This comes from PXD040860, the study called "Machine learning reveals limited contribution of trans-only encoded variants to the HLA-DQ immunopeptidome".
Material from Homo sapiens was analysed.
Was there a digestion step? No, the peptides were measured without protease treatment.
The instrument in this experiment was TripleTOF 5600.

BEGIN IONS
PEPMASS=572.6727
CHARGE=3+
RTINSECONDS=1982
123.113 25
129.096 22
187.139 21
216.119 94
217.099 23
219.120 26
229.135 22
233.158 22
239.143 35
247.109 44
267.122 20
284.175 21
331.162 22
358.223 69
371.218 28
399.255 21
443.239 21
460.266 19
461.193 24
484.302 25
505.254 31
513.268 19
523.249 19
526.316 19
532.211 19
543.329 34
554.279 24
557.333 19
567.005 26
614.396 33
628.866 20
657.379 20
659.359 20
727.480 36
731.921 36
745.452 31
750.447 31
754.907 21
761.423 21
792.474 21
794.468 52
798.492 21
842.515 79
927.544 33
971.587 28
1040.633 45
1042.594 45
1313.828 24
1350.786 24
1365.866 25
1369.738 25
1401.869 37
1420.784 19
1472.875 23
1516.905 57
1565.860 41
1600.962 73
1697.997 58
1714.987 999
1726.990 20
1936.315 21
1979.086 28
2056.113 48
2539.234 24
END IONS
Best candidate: KAFLTLAEDILRKTP (99%)
Chemical formula: C79H134N20O22
Theoretical neutral mass: 1714.9982 Da
Matched intensity: 21%
Backbone bonds with an ion: 10 of 14
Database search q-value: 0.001
Protein match: Ras-related protein Rab-10 (RAB10, P61026)
Organism: Homo sapiens
Stretches of unproven order: F3-L4, T5-L6, L11-K13
Labelled peaks: 842.515: y7+ | 1600.962: b14+ | 1516.905: y13+ | 794.468: y14++ | 1042.594: y9+ | 727.480: y6+ | 543.329: b5-H2O+ | 614.396: y5+ | 745.452: b7+ | 750.447: b13++ | 971.587: y8+ | 567.005: precursor-NH3+++ | 484.302: y4-NH3+ | 792.474: b14-NH3++ | 657.379: b6-NH3+ | 628.866: y11++ | 513.268: y9-NH3++